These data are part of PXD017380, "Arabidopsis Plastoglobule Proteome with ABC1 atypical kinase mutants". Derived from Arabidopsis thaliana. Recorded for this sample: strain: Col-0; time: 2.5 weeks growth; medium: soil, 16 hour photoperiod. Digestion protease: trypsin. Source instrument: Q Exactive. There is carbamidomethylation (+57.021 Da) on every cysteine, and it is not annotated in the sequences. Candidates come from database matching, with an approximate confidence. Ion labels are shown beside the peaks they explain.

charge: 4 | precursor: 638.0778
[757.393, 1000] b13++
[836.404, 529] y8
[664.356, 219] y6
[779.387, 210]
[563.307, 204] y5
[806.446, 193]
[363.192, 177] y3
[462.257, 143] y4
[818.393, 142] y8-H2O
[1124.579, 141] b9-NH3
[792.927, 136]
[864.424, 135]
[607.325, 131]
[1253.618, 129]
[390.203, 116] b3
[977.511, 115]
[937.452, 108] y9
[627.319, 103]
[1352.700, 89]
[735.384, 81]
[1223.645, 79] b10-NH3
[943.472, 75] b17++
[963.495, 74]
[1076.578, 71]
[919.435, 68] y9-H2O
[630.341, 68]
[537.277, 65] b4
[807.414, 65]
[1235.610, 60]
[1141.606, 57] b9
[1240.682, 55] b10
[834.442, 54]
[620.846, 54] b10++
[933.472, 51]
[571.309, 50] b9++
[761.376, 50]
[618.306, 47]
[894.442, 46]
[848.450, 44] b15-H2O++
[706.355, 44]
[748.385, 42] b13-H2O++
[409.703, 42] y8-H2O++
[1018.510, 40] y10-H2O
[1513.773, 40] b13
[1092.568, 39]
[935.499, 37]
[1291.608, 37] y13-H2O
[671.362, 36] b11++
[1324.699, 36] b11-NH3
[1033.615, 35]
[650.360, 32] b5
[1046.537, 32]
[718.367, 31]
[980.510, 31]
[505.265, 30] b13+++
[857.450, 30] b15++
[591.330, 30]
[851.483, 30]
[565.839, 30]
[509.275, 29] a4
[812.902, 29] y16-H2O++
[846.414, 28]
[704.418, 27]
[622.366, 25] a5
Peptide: LFEFLEKPHVTGDVTGDTTVSEK, secure
Formula: C114H177N27O39
Calculated monoisotopic mass: 2548.2697 Da
Precursor mass error: +4.9 ppm
Bond coverage: 13 of 22
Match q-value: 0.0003
Observed mass: 2548.282 Da
Order taken from the database: L1-E3, E6-H9, G12-D13, G16-D17, S21-K23